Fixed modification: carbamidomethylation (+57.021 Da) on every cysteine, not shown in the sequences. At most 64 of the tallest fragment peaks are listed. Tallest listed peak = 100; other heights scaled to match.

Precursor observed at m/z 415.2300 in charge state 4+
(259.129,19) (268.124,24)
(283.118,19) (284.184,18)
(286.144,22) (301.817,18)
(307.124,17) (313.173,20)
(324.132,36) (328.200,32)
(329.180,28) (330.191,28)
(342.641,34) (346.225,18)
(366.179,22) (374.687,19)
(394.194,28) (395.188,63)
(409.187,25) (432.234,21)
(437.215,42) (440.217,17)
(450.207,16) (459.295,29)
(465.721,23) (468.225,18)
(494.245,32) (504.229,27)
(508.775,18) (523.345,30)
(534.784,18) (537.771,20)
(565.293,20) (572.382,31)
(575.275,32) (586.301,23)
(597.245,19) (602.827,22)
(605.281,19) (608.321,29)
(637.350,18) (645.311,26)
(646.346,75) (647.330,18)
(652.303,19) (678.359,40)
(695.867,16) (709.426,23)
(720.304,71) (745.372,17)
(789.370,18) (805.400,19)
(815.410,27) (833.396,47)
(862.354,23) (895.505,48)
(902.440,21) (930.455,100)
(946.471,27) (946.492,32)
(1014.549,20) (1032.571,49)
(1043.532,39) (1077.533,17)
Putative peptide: VAVPSTAHADHLIQAK
Confidence: 0.90
Modified residues: none; Molecular formula: C73H120N22O22; Monoisotopic mass: 1656.8948 Da; Precursor mass error: -2.3 ppm; Bond coverage: 6 of 15; Observed mass: 1656.891 Da
Assigned peaks: 328.200 -> y3-H2O; 329.180 -> y3-NH3; 459.295 -> y4; 572.382 -> y5; 602.827 -> y11^2; 637.350 -> y12-H2O^2; 646.346 -> y12^2; 895.505 -> y8; 1014.549 -> y9-H2O; 1032.571 -> y9

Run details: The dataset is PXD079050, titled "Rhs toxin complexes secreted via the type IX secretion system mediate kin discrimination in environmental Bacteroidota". The specimen is from Chryseobacterium nematophagum. Recorded for this sample: material: culture supernatant (secreted proteins); time: overnight culture; extract: TCA precipitation. Protease: trypsin. The peptides were measured on timsTOF HT.